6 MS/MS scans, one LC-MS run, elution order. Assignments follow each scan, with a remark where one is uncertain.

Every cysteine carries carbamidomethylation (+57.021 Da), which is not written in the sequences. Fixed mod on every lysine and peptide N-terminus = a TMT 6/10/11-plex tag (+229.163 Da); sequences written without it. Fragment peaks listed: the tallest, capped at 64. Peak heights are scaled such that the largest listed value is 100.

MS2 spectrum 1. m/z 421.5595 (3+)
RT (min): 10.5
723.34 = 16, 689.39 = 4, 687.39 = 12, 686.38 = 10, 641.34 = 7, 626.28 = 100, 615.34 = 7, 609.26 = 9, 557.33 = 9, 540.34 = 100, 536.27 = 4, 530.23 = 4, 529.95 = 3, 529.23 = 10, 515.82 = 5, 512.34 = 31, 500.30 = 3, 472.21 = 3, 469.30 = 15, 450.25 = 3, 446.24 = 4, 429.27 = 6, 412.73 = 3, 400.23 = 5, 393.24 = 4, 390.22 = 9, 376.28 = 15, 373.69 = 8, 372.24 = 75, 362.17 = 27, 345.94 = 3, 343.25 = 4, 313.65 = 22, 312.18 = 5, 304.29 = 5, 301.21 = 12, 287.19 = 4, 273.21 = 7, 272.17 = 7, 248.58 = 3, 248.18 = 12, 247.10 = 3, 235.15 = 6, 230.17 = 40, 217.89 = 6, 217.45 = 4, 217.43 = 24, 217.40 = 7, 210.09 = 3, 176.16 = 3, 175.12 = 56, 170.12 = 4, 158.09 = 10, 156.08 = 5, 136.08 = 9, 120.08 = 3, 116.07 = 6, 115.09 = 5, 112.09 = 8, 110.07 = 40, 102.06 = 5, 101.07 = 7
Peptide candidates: {"AAPAPPGCHR": "99%"}
Mods: only the fixed ones; Measured neutral mass: 1261.657 Da
Labelled peaks:
723.34 = 16 = y(6), 689.39 = 4 = unassigned, 687.39 = 12 = unassigned, 686.38 = 10 = unassigned, 641.34 = 7 = unassigned, 626.28 = 100 = y(5), 615.34 = 7 = unassigned, 609.26 = 9 = y(5)-NH3, 557.33 = 9 = unassigned, 540.34 = 100 = b(4), 536.27 = 4 = unassigned, 530.23 = 4 = unassigned, 529.95 = 3 = unassigned, 529.23 = 10 = y(4), 515.82 = 5 = unassigned, 512.34 = 31 = a(4), 500.30 = 3 = unassigned, 472.21 = 3 = y(3), 469.30 = 15 = b(3), 450.25 = 3 = unassigned, 446.24 = 4 = unassigned, 429.27 = 6 = unassigned, 412.73 = 3 = unassigned, 400.23 = 5 = unassigned, 393.24 = 4 = unassigned, 390.22 = 9 = unassigned, 376.28 = 15 = unassigned, 373.69 = 8 = unassigned, 372.24 = 75 = b(2), 362.17 = 27 = y(6)++, 345.94 = 3 = unassigned, 343.25 = 4 = unassigned, 313.65 = 22 = y(5)++, 312.18 = 5 = y(2), 304.29 = 5 = unassigned, 301.21 = 12 = b(1), 287.19 = 4 = unassigned, 273.21 = 7 = a(1), 272.17 = 7 = unassigned, 248.58 = 3 = unassigned, 248.18 = 12 = unassigned, 247.10 = 3 = unassigned, 235.15 = 6 = unassigned, 230.17 = 40 = tag ion, 217.89 = 6 = unassigned, 217.45 = 4 = unassigned, 217.43 = 24 = unassigned, 217.40 = 7 = unassigned, 210.09 = 3 = unassigned, 176.16 = 3 = unassigned, 175.12 = 56 = y(1), 170.12 = 4 = unassigned, 158.09 = 10 = y(1)-NH3, 156.08 = 5 = unassigned, 136.08 = 9 = unassigned, 120.08 = 3 = unassigned, 116.07 = 6 = unassigned, 115.09 = 5 = unassigned, 112.09 = 8 = R-NH3 immonium, 110.07 = 40 = H immonium, 102.06 = 5 = unassigned, 101.07 = 7 = unassigned

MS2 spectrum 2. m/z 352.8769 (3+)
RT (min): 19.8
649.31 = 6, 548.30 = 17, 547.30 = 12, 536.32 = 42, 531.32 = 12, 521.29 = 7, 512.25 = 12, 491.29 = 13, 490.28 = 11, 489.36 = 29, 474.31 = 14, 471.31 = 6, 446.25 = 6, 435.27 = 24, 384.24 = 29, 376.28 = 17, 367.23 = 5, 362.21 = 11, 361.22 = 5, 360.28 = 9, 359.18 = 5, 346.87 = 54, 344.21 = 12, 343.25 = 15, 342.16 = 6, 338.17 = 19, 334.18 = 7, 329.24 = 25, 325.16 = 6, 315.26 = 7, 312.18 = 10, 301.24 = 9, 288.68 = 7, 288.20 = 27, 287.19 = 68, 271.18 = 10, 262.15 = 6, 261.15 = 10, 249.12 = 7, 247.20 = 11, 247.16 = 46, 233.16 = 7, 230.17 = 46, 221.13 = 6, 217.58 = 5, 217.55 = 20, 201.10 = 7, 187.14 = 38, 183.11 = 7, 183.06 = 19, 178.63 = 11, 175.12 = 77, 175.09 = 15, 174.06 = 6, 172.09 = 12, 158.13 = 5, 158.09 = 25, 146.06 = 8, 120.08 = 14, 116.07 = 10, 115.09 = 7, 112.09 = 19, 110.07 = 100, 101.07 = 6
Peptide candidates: {"GPHTFLR": "99%"}
Mods: only the fixed ones; Measured neutral mass: 1055.609 Da
Labelled peaks:
649.31 = 6 = unassigned, 548.30 = 17 = unassigned, 547.30 = 12 = unassigned, 536.32 = 42 = y(4), 531.32 = 12 = unassigned, 521.29 = 7 = unassigned, 512.25 = 12 = unassigned, 491.29 = 13 = unassigned, 490.28 = 11 = unassigned, 489.36 = 29 = unassigned, 474.31 = 14 = unassigned, 471.31 = 6 = unassigned, 446.25 = 6 = unassigned, 435.27 = 24 = y(3), 384.24 = 29 = b(2), 376.28 = 17 = unassigned, 367.23 = 5 = unassigned, 362.21 = 11 = unassigned, 361.22 = 5 = unassigned, 360.28 = 9 = unassigned, 359.18 = 5 = unassigned, 346.87 = 54 = precursor-H2O+++, 344.21 = 12 = unassigned, 343.25 = 15 = unassigned, 342.16 = 6 = unassigned, 338.17 = 19 = unassigned, 334.18 = 7 = unassigned, 329.24 = 25 = unassigned, 325.16 = 6 = unassigned, 315.26 = 7 = unassigned, 312.18 = 10 = unassigned, 301.24 = 9 = unassigned, 288.68 = 7 = unassigned, 288.20 = 27 = y(2), 287.19 = 68 = b(1), 271.18 = 10 = y(2)-NH3, 262.15 = 6 = unassigned, 261.15 = 10 = b(3)++, 249.12 = 7 = int TF, 247.20 = 11 = unassigned, 247.16 = 46 = unassigned, 233.16 = 7 = unassigned, 230.17 = 46 = tag ion, 221.13 = 6 = int TF-CO, 217.58 = 5 = unassigned, 217.55 = 20 = unassigned, 201.10 = 7 = unassigned, 187.14 = 38 = unassigned, 183.11 = 7 = unassigned, 183.06 = 19 = unassigned, 178.63 = 11 = unassigned, 175.12 = 77 = y(1), 175.09 = 15 = unassigned, 174.06 = 6 = unassigned, 172.09 = 12 = unassigned, 158.13 = 5 = unassigned, 158.09 = 25 = y(1)-NH3, 146.06 = 8 = unassigned, 120.08 = 14 = F immonium, 116.07 = 10 = unassigned, 115.09 = 7 = unassigned, 112.09 = 19 = R-NH3 immonium, 110.07 = 100 = H immonium, 101.07 = 6 = unassigned

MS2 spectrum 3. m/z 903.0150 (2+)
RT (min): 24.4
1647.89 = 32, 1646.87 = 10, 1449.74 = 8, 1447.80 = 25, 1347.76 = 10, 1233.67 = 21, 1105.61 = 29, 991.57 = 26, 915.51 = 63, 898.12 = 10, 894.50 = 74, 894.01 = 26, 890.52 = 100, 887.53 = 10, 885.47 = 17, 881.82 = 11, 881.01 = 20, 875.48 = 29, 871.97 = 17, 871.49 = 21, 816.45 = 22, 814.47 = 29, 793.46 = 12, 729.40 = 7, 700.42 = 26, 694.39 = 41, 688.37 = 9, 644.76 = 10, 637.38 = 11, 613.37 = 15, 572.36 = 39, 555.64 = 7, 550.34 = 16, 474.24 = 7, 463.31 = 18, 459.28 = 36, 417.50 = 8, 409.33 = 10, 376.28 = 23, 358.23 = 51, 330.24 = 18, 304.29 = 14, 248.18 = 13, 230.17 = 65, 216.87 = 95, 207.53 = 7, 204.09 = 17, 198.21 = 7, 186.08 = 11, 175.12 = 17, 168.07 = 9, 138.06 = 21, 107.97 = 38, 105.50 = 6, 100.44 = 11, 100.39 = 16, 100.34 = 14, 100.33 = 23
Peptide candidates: {"QTLQNTPVGSSSK": "99%"}
Mods: only the fixed ones; Measured neutral mass: 1804.015 Da
Labelled peaks:
1647.89 = 32 = unassigned, 1646.87 = 10 = unassigned, 1449.74 = 8 = unassigned, 1447.80 = 25 = y(12), 1347.76 = 10 = unassigned, 1233.67 = 21 = y(10), 1105.61 = 29 = y(9), 991.57 = 26 = y(8), 915.51 = 63 = b(6), 898.12 = 10 = unassigned, 894.50 = 74 = precursor-NH3++, 894.01 = 26 = precursor-H2O++, 890.52 = 100 = y(7), 887.53 = 10 = unassigned, 885.47 = 17 = unassigned, 881.82 = 11 = unassigned, 881.01 = 20 = unassigned, 875.48 = 29 = unassigned, 871.97 = 17 = unassigned, 871.49 = 21 = unassigned, 816.45 = 22 = unassigned, 814.47 = 29 = b(5), 793.46 = 12 = y(6), 729.40 = 7 = unassigned, 700.42 = 26 = b(4), 694.39 = 41 = y(5), 688.37 = 9 = unassigned, 644.76 = 10 = unassigned, 637.38 = 11 = y(4), 613.37 = 15 = unassigned, 572.36 = 39 = b(3), 555.64 = 7 = unassigned, 550.34 = 16 = y(3), 474.24 = 7 = unassigned, 463.31 = 18 = y(2), 459.28 = 36 = b(2), 417.50 = 8 = unassigned, 409.33 = 10 = unassigned, 376.28 = 23 = y(1), 358.23 = 51 = b(1), 330.24 = 18 = a(1), 304.29 = 14 = unassigned, 248.18 = 13 = unassigned, 230.17 = 65 = tag ion, 216.87 = 95 = unassigned, 207.53 = 7 = unassigned, 204.09 = 17 = unassigned, 198.21 = 7 = unassigned, 186.08 = 11 = unassigned, 175.12 = 17 = unassigned, 168.07 = 9 = unassigned, 138.06 = 21 = unassigned, 107.97 = 38 = unassigned, 105.50 = 6 = unassigned, 100.44 = 11 = unassigned, 100.39 = 16 = unassigned, 100.34 = 14 = unassigned, 100.33 = 23 = unassigned

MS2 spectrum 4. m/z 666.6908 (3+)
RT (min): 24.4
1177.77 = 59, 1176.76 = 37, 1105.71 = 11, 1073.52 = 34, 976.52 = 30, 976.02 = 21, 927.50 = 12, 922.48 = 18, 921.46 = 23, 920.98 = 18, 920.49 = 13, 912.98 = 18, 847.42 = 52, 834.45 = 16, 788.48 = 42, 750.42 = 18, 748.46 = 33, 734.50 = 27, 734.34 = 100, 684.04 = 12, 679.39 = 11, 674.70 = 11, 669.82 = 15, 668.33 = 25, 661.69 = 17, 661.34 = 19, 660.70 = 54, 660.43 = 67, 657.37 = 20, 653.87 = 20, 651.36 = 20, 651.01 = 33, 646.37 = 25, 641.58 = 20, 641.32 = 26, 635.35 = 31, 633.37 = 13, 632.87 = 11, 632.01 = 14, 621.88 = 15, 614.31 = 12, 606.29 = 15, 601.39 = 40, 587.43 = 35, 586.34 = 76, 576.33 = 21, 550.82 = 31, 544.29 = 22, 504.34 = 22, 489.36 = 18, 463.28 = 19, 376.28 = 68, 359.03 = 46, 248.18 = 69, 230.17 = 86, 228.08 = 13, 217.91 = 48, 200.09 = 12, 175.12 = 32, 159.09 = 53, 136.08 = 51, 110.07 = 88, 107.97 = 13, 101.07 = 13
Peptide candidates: {"CSAADLPEHQGNLK": "99%"}
Mods: only the fixed ones; Measured neutral mass: 1997.051 Da
Labelled peaks:
1177.77 = 59 = unassigned, 1176.76 = 37 = unassigned, 1105.71 = 11 = unassigned, 1073.52 = 34 = b(8), 976.52 = 30 = unassigned, 976.02 = 21 = unassigned, 927.50 = 12 = unassigned, 922.48 = 18 = unassigned, 921.46 = 23 = unassigned, 920.98 = 18 = unassigned, 920.49 = 13 = unassigned, 912.98 = 18 = unassigned, 847.42 = 52 = b(6), 834.45 = 16 = unassigned, 788.48 = 42 = y(5), 750.42 = 18 = unassigned, 748.46 = 33 = unassigned, 734.50 = 27 = unassigned, 734.34 = 100 = b(5), 684.04 = 12 = unassigned, 679.39 = 11 = unassigned, 674.70 = 11 = unassigned, 669.82 = 15 = b(10)++, 668.33 = 25 = unassigned, 661.69 = 17 = unassigned, 661.34 = 19 = unassigned, 660.70 = 54 = unassigned, 660.43 = 67 = y(4), 657.37 = 20 = unassigned, 653.87 = 20 = unassigned, 651.36 = 20 = unassigned, 651.01 = 33 = unassigned, 646.37 = 25 = unassigned, 641.58 = 20 = unassigned, 641.32 = 26 = unassigned, 635.35 = 31 = unassigned, 633.37 = 13 = y(9)++ M+1, 632.87 = 11 = y(9)++, 632.01 = 14 = unassigned, 621.88 = 15 = unassigned, 614.31 = 12 = unassigned, 606.29 = 15 = unassigned, 601.39 = 40 = unassigned, 587.43 = 35 = unassigned, 586.34 = 76 = unassigned, 576.33 = 21 = y(8)++, 550.82 = 31 = unassigned, 544.29 = 22 = unassigned, 504.34 = 22 = unassigned, 489.36 = 18 = y(2), 463.28 = 19 = y(6)++, 376.28 = 68 = y(1), 359.03 = 46 = unassigned, 248.18 = 69 = unassigned, 230.17 = 86 = tag ion, 228.08 = 13 = unassigned, 217.91 = 48 = unassigned, 200.09 = 12 = unassigned, 175.12 = 32 = unassigned, 159.09 = 53 = unassigned, 136.08 = 51 = unassigned, 110.07 = 88 = H immonium, 107.97 = 13 = unassigned, 101.07 = 13 = Q immonium

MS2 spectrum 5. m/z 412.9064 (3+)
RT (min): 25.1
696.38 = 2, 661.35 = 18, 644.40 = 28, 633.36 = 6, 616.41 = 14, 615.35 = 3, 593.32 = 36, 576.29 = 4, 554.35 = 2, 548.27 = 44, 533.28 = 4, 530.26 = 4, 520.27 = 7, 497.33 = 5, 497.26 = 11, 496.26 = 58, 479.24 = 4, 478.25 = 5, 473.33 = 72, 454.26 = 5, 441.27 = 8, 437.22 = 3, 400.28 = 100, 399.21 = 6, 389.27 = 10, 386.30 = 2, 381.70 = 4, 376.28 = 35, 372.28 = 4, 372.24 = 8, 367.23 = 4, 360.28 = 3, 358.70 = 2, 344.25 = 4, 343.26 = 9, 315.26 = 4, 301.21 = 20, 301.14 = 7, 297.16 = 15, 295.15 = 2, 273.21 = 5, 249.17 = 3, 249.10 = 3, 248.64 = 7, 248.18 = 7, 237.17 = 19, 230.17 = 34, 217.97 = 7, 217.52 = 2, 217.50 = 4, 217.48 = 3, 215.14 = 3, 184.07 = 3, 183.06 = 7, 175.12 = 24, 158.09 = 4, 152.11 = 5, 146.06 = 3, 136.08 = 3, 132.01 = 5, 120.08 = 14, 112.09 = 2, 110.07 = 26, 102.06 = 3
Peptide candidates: {"AVPFPPSHR": "99%"}
Mods: only the fixed ones; Measured neutral mass: 1235.697 Da
Labelled peaks:
696.38 = 2 = unassigned, 661.35 = 18 = unassigned, 644.40 = 28 = b(4), 633.36 = 6 = unassigned, 616.41 = 14 = a(4), 615.35 = 3 = unassigned, 593.32 = 36 = y(5), 576.29 = 4 = y(5)-NH3, 554.35 = 2 = unassigned, 548.27 = 44 = unassigned, 533.28 = 4 = unassigned, 530.26 = 4 = unassigned, 520.27 = 7 = unassigned, 497.33 = 5 = b(3), 497.26 = 11 = unassigned, 496.26 = 58 = y(4), 479.24 = 4 = y(4)-NH3, 478.25 = 5 = unassigned, 473.33 = 72 = unassigned, 454.26 = 5 = unassigned, 441.27 = 8 = unassigned, 437.22 = 3 = unassigned, 400.28 = 100 = b(2), 399.21 = 6 = y(3), 389.27 = 10 = unassigned, 386.30 = 2 = unassigned, 381.70 = 4 = unassigned, 376.28 = 35 = unassigned, 372.28 = 4 = a(2), 372.24 = 8 = unassigned, 367.23 = 4 = unassigned, 360.28 = 3 = unassigned, 358.70 = 2 = unassigned, 344.25 = 4 = unassigned, 343.26 = 9 = unassigned, 315.26 = 4 = unassigned, 301.21 = 20 = b(1), 301.14 = 7 = unassigned, 297.16 = 15 = y(5)++, 295.15 = 2 = y(2)-NH3, 273.21 = 5 = a(1), 249.17 = 3 = unassigned, 249.10 = 3 = unassigned, 248.64 = 7 = y(4)++, 248.18 = 7 = unassigned, 237.17 = 19 = unassigned, 230.17 = 34 = tag ion, 217.97 = 7 = unassigned, 217.52 = 2 = unassigned, 217.50 = 4 = unassigned, 217.48 = 3 = unassigned, 215.14 = 3 = unassigned, 184.07 = 3 = unassigned, 183.06 = 7 = unassigned, 175.12 = 24 = y(1), 158.09 = 4 = y(1)-NH3, 152.11 = 5 = unassigned, 146.06 = 3 = unassigned, 136.08 = 3 = unassigned, 132.01 = 5 = unassigned, 120.08 = 14 = F immonium, 112.09 = 2 = R-NH3 immonium, 110.07 = 26 = H immonium, 102.06 = 3 = unassigned

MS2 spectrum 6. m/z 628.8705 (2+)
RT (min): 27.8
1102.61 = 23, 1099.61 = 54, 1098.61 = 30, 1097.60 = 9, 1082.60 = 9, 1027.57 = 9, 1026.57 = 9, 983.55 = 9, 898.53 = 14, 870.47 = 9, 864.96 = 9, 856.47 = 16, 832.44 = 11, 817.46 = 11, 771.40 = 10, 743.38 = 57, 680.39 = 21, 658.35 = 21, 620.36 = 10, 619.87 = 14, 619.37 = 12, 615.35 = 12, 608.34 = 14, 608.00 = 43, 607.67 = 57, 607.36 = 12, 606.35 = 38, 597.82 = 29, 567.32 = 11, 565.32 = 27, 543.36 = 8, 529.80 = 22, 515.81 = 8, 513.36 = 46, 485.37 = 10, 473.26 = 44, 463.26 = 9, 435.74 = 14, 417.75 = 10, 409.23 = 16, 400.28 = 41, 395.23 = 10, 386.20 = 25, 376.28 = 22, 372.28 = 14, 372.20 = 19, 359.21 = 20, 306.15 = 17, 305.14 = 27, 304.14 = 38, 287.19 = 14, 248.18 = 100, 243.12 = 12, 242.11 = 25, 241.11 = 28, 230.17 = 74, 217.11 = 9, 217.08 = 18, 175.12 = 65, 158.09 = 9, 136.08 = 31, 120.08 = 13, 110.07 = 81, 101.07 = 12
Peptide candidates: {"EHFQVLVR": "60%", "EFLGGHIVR": "35%"}
Measured neutral mass: 1255.726 Da
Labelled peaks under the best match:
1102.61 = 23 = unassigned, 1099.61 = 54 = unassigned, 1098.61 = 30 = unassigned, 1097.60 = 9 = unassigned, 1082.60 = 9 = b(7), 1027.57 = 9 = unassigned, 1026.57 = 9 = unassigned, 983.55 = 9 = b(6), 898.53 = 14 = y(7), 870.47 = 9 = b(5), 864.96 = 9 = unassigned, 856.47 = 16 = unassigned, 832.44 = 11 = unassigned, 817.46 = 11 = unassigned, 771.40 = 10 = b(4), 743.38 = 57 = unassigned, 680.39 = 21 = unassigned, 658.35 = 21 = unassigned, 620.36 = 10 = precursor-NH3++, 619.87 = 14 = precursor-H2O++, 619.37 = 12 = unassigned, 615.35 = 12 = a(3), 608.34 = 14 = unassigned, 608.00 = 43 = unassigned, 607.67 = 57 = unassigned, 607.36 = 12 = unassigned, 606.35 = 38 = unassigned, 597.82 = 29 = unassigned, 567.32 = 11 = unassigned, 565.32 = 27 = unassigned, 543.36 = 8 = unassigned, 529.80 = 22 = unassigned, 515.81 = 8 = unassigned, 513.36 = 46 = unassigned, 485.37 = 10 = unassigned, 473.26 = 44 = unassigned, 463.26 = 9 = unassigned, 435.74 = 14 = b(5)++, 417.75 = 10 = unassigned, 409.23 = 16 = unassigned, 400.28 = 41 = unassigned, 395.23 = 10 = unassigned, 386.20 = 25 = b(4)++, 376.28 = 22 = unassigned, 372.28 = 14 = unassigned, 372.20 = 19 = unassigned, 359.21 = 20 = b(1), 306.15 = 17 = unassigned, 305.14 = 27 = unassigned, 304.14 = 38 = unassigned, 287.19 = 14 = unassigned, 248.18 = 100 = unassigned, 243.12 = 12 = unassigned, 242.11 = 25 = unassigned, 241.11 = 28 = unassigned, 230.17 = 74 = tag ion, 217.11 = 9 = unassigned, 217.08 = 18 = unassigned, 175.12 = 65 = y(1), 158.09 = 9 = y(1)-NH3, 136.08 = 31 = unassigned, 120.08 = 13 = F immonium, 110.07 = 81 = H immonium, 101.07 = 12 = Q immonium

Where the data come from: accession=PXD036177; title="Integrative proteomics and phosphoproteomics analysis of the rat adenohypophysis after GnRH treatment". Sample species: Rattus norvegicus. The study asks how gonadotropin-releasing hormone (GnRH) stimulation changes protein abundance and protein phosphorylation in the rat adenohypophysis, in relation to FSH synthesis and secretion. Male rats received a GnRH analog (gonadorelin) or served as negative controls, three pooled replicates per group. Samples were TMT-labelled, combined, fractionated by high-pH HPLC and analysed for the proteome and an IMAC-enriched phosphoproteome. Recorded for this sample: material: adenohypophysis; multiplexed conditions: negative control and GnRH (gonadorelin) treated. The proteins underwent trypsin digestion. Instrument = Q Exactive HF; fragmentation = HCD.